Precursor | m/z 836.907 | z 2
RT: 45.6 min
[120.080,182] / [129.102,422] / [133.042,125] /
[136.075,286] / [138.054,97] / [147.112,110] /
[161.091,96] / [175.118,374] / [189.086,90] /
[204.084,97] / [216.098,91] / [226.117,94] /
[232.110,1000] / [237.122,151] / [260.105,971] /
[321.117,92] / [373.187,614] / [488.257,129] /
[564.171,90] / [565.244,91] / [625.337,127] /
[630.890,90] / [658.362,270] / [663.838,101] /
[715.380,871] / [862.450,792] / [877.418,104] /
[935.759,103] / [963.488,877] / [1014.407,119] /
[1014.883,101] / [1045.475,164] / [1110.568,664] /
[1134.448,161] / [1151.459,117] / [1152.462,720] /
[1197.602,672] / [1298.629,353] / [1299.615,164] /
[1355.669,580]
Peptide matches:
1. TSQGTSFTFGGLNQAR via the M+1 peak - 90%
Mods: none; Formula: C71H110N22O25; Share of listed intensity explained: 49%; Organism: Homo sapiens; Measured neutral mass: 1671.799 Da (M+1 peak)
Fragment annotation: {"120.08": "immonium F", "161.09": "a2", "175.12": "y1", "189.09": "b2", "216.10": "internal SQ", "488.26": "y4", "658.36": "y6", "715.38": "y7", "862.45": "y8", "963.49": "y9", "1110.57": "y10", "1197.60": "y11", "1298.63": "y12", "1355.67": "y13"}

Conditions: This one is from Homo sapiens. Urine samples processed on a 96-well MStern blot plate were analysed by proteomics to discover urinary biomarkers of ovarian cyst. Sample conditions: material: urine; method: MStern blot, Q Exactive, 75 min gradient, DDA. Digest: trypsin. Note that fragmentation was by HCD.